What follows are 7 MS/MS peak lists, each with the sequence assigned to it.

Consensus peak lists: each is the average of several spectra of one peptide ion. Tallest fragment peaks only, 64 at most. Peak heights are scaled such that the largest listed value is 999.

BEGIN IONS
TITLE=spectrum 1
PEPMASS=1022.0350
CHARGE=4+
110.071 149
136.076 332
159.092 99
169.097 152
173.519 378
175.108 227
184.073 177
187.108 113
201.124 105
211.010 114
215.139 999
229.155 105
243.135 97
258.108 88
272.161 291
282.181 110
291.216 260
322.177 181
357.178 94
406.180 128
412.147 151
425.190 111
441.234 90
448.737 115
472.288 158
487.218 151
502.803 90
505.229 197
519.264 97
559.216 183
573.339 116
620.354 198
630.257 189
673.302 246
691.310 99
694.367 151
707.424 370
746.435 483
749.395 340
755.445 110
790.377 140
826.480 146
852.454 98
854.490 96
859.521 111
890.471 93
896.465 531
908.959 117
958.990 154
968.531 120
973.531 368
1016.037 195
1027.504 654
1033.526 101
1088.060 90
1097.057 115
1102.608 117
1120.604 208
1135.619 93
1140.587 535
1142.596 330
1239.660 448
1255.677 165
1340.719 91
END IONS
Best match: [iTRAQ4plex]-VIDTLSAEFPALTNYLYLTYQGQEHDVLPLNMK[iTRAQ4plex] [90%]
Molecular formula: C182[13C]6H290N42[15N]2O55S
Identified fragments: H immonium at 110.071; Y immonium at 136.076; internal LSA at 272.161; internal PAL at 282.181; y1 at 291.216; b3 at 472.288; y3-NH3 at 519.264; b4 at 573.339; y5 at 746.435; b6-H2O at 755.445; b7-H2O at 826.480; y6 at 859.521; y15(2+) at 958.990; b8 at 973.531; y17-H2O(2+) at 1088.060; y17(2+) at 1097.057; b9-H2O at 1102.608; b9 at 1120.604

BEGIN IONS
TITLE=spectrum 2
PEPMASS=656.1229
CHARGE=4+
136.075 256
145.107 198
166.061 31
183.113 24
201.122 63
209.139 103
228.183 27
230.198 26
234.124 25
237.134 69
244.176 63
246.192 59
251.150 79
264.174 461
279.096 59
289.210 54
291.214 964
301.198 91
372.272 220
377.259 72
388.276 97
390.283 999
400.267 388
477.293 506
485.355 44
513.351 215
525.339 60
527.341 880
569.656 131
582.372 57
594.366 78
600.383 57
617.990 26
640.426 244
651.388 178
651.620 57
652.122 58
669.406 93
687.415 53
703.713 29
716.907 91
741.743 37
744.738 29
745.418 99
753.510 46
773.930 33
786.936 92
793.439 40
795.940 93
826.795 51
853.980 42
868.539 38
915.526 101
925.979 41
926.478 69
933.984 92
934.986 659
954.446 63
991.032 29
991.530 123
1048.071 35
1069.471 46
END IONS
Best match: [iTRAQ4plex]-VGVISSIDK[iTRAQ4plex]NMGTYDIIHVK[iTRAQ4plex] [99%]
Molecular formula: C109[13C]9H197N28[15N]3O33S
Identified fragments: Y immonium at 136.075; cleaved tag at 145.107; internal IS-H2O at 183.113; internal IS at 201.122; internal HV-CO at 209.139; internal HV at 237.134; b1 at 244.176; internal IH at 251.150; y3(2+) at 264.174; internal YD at 279.096; y1 at 291.214; b2 at 301.198; a3 at 372.272; y5(2+) at 377.259; y2 at 390.283; b3 at 400.267; a4 at 485.355; b4 at 513.351; y3 at 527.341; y12(3+) at 569.656; b5-H2O at 582.372; b9(2+) at 594.366; b5 at 600.383; y4 at 640.426; b10(2+) at 651.388; p-H2O(4+) at 651.620; b6-H2O at 669.406; b6 at 687.415; y16(3+) at 703.713; b11(2+) at 716.907; b18(3+) at 744.738; b12(2+) at 745.418; y5 at 753.510; b13-H2O(2+) at 786.936; y19(3+) at 793.439; b13(2+) at 795.940; y12(2+) at 853.980; y6 at 868.539; b8 at 915.526; b15-H2O(2+) at 925.979; b15-NH3(2+) at 926.478; b15(2+) at 934.986; b16(2+) at 991.530; b17(2+) at 1048.071

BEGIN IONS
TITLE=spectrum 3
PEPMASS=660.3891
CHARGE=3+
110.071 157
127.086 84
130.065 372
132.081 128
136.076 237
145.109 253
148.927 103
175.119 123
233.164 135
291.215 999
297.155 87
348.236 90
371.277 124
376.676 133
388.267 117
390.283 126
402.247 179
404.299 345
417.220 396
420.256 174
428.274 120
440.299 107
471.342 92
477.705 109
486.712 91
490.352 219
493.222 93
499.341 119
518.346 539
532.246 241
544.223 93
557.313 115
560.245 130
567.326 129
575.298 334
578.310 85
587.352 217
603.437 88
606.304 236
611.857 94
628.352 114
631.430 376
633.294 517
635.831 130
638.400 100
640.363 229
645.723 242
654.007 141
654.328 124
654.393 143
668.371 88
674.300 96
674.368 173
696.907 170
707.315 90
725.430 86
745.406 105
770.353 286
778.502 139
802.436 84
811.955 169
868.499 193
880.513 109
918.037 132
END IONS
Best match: [iTRAQ4plex]-VLTELGTQITNAFRK[iTRAQ4plex] [99%]
Molecular formula: C83[13C]6H151N23[15N]2O25
Identified fragments: cleaved tag at 145.109; y1 at 291.215; b3-H2O at 440.299; b4 at 587.352; y9(2+) at 611.857; y10(2+) at 640.363; p-H2O(3+) at 654.393; y11(2+) at 696.907; y13(2+) at 811.955; y14(2+) at 868.499; y6 at 880.513

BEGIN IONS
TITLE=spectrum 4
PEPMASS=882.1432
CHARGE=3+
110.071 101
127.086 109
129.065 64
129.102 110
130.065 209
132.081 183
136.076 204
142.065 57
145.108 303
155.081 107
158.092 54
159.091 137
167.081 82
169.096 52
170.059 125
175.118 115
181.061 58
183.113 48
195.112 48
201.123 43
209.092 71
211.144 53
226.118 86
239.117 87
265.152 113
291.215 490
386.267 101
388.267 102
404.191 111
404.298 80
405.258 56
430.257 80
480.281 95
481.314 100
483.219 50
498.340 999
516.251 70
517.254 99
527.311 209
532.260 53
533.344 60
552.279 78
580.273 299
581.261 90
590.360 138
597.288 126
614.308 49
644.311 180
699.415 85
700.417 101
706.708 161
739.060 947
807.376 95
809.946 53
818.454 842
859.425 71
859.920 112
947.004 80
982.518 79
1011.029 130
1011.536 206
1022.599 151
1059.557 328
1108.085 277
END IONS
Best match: [iTRAQ4plex]-VWPPGAQEPC[Carbamidomethyl]TVRPAQVEPLLR [90%]
Molecular formula: C116[13C]3H190N33[15N]O32S
Identified fragments: cleaved tag at 145.108; y1-NH3 at 158.092; W immonium at 159.091; y1 at 175.118; internal PGA at 226.118; b2 at 430.257; y4-NH3 at 481.314; internal PGAQE at 483.219; y4 at 498.340; internal C[Carbamidomethyl]TVR at 517.254; b3 at 527.311; internal PPGAQE at 580.273; internal PC[Carbamidomethyl]TVR at 614.308; y19(3+) at 706.708; y20(3+) at 739.060; y14-NH3(2+) at 809.946; y14(2+) at 818.454; y16(2+) at 947.004; y17(2+) at 982.518; y18(2+) at 1011.029; y18(2+) iso1 at 1011.536; y9 at 1022.599; y19(2+) at 1059.557; y20(2+) at 1108.085

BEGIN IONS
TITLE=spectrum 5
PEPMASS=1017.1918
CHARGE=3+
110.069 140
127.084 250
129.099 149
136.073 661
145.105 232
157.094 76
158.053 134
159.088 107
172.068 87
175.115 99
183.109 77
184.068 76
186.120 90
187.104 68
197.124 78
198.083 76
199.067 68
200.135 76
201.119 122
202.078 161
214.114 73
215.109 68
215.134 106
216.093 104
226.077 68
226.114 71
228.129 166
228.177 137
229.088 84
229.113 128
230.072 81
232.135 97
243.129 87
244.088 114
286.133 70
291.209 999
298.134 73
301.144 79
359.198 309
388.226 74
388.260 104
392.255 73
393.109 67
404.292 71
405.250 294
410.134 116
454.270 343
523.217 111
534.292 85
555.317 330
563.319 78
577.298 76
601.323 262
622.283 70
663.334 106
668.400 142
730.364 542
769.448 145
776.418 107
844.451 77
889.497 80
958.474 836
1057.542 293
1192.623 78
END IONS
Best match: [iTRAQ4plex]-VDIEEIDVIYSNVQSGNNFTLTYK[iTRAQ4plex] [90%]
Molecular formula: C131[13C]6H213N31[15N]2O45
Identified fragments: Y immonium at 136.073; cleaved tag at 145.105; internal GN at 172.068; internal SN-H2O at 184.068; internal NV-CO at 186.120; internal TL-H2O at 197.124; internal QS-H2O at 198.083; internal VQ-CO at 200.135; internal DI-CO at 201.119; internal SN at 202.078; internal NV at 214.114; internal TL at 215.134; internal QS at 216.093; internal VQ at 228.129; internal NN at 229.088; internal DI at 229.113; internal IE at 243.129; y1 at 291.209; internal SNV at 301.144; b2 at 359.198; y2 at 454.270; y3 at 555.317; b4 at 601.323; y4 at 668.400; b5 at 730.364; y5 at 769.448; b7 at 958.474; b8 at 1057.542

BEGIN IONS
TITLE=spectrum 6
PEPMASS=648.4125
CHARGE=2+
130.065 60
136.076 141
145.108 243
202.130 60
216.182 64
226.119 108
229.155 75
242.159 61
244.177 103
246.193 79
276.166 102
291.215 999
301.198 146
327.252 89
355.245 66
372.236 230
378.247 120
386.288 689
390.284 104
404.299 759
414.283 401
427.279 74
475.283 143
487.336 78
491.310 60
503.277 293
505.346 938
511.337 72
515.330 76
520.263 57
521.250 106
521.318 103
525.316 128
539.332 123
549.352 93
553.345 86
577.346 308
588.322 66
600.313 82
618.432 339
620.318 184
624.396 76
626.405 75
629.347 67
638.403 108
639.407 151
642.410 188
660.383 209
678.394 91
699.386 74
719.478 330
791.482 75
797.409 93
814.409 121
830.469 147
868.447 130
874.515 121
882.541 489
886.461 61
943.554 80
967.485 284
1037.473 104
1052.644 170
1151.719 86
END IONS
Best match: [iTRAQ4plex]-VGIYTLTLK[iTRAQ4plex] [99%]
Molecular formula: C56[13C]6H106N12[15N]2O15
Identified fragments: Y immonium at 136.076; cleaved tag at 145.108; a1 at 216.182; b1 at 244.177; y1 at 291.215; b2 at 301.198; a3 at 386.288; y2 at 404.299; b3 at 414.283; y3-H2O at 487.336; y3 at 505.346; a4 at 549.352; b4 at 577.346; y4 at 618.432; p-H2O(2+) at 639.407; b5-H2O at 660.383; b5 at 678.394; y5 at 719.478; b6 at 791.482; b7-H2O at 874.515; y6 at 882.541; y8 at 1052.644

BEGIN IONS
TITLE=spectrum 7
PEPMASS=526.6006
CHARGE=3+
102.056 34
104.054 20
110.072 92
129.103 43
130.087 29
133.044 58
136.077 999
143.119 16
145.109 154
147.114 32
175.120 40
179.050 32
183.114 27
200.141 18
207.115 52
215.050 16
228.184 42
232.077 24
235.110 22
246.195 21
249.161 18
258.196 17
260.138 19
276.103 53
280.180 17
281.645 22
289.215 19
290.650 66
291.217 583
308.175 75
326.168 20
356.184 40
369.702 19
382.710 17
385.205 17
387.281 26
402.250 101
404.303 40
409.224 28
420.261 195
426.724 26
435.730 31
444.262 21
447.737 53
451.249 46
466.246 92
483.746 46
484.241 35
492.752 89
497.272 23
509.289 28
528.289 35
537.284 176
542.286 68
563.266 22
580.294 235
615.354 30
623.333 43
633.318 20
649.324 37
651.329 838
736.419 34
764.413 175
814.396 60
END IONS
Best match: [iTRAQ4plex]-YTGANLYAC[Carbamidomethyl]EK[iTRAQ4plex] [99%]
Molecular formula: C64[13C]6H108N16[15N]2O21S
Identified fragments: E immonium at 102.056; C(cam) immonium at 133.044; Y immonium at 136.077; cleaved tag at 145.109; internal YA-CO at 207.115; internal AC[Carbamidomethyl] at 232.077; internal YA at 235.110; a1 at 280.180; y3-H2O(2+) at 281.645; y3(2+) at 290.650; y1 at 291.217; b1 at 308.175; y4(2+) at 326.168; y2-H2O at 402.250; b2 at 409.224; y2 at 420.261; b3 at 466.246; a4 at 509.289; b4 at 537.284; y3-NH3 at 563.266; y3 at 580.294; a5 at 623.333; b5-H2O at 633.318; b5 at 651.329; a6 at 736.419; b6 at 764.413; y5 at 814.396

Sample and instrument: The sample originates from Plasmodium falciparum. The spectra were recorded with HCD fragmentation.